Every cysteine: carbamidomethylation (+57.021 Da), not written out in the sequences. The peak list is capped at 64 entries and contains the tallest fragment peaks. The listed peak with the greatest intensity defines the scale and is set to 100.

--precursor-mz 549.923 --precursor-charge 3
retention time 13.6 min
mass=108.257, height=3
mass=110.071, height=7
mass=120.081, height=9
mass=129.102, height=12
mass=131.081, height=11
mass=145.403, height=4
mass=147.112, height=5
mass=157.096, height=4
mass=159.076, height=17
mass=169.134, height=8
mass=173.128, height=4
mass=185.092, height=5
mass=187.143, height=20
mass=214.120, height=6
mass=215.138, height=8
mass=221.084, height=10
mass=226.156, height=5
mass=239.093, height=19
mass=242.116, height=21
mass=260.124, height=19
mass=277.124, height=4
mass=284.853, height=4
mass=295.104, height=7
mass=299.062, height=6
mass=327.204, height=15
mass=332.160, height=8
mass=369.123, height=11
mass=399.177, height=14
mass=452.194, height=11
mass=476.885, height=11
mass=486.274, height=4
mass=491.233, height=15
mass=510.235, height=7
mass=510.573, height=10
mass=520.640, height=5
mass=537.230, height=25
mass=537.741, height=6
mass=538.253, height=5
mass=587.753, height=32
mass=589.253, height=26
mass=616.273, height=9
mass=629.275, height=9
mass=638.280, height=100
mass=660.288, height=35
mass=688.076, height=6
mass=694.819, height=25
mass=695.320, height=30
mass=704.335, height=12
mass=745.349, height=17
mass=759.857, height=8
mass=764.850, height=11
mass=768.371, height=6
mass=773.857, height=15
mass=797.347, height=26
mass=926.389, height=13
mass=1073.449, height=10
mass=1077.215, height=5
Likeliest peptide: TGTITTFEHAHNM(diox)R
Confidence: 85%
Runners-up: something else 15%
Formula: C68H106N22O24S | Calculated mass: 1646.7471 Da | Explained intensity: 67% | Bond coverage: 11 of 13 | From protein: Elongation factor 2 (EEF2, P13639) | Residues: 482-495 | Protein's organism: Homo sapiens | Neutral mass: 1646.747 Da
What each peak is:
110.07: imm H
120.08: imm F
131.08: a2+
159.08: b2+
187.14: TI-CO internal
215.14: TI internal
242.12: b3-H2O+
260.12: b3+
399.18: y6++
452.19: y3+
537.23: y8++
587.75: y9++
589.25: y4+
629.28: y10-H2O++
638.28: y10++
660.29: y5+
694.82: y11++
695.32: y11++ iso1
745.35: y12++
764.85: y13-H2O++
773.86: y13++
797.35: y6+
926.39: y7+
1073.45: y8+

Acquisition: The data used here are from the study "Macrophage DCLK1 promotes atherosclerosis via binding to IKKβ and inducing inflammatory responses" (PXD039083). Source organism: Homo sapiens. Conditions of this sample: strain: HEK293T; material: cell lysate immunoprecipitate; genotype: Flag-DCLK1 overexpression; extract: co-immunoprecipitation. Digestion: trypsin. Spectra from Q Exactive Plus, fragmentation method HCD.